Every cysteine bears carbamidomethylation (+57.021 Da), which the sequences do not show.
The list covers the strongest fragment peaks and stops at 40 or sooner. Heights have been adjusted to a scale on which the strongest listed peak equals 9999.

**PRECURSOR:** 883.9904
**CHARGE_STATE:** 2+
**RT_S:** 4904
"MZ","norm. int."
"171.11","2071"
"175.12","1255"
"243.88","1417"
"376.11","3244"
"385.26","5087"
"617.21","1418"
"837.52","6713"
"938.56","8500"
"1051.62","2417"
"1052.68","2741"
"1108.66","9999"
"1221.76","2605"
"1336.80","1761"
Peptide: AVMEDLGITPIIEPIR
Match confidence: very high, 99%
Elemental formula: C79H135N19O24S | Calculated monoisotopic mass: 1765.9648 Da | Error: +0.8 ppm | Explained intensity: 84% | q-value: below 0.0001 | Protein match: Peptidase T (pepT, Q04KS5) | Position in protein: 340-355 | Organism: Streptococcus pneumoniae | Order taken from the database: A1-V2, M3-E4, G7-I8, P10-E13, P14-I15
What each peak is:
175.12	y1 +R
385.26	y3 +PI
837.52	y7
938.56	y8 +T
1108.66	y10 +GI
1221.76	y11 +L
1336.80	y12 +D
171.11	b2 +AV
376.11	internal-MED

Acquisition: Species in the dataset: Streptococcus pneumoniae TIGR4 and Streptococcus pneumoniae D39. Conditions of this sample: strain: D39; genotype: wild type; material: cell lysate; extract: size-exclusion fractions 4-5, >10 kDa, SDS-PAGE band. Proteolysis was carried out with trypsin. Spectra were acquired on Q Exactive HF.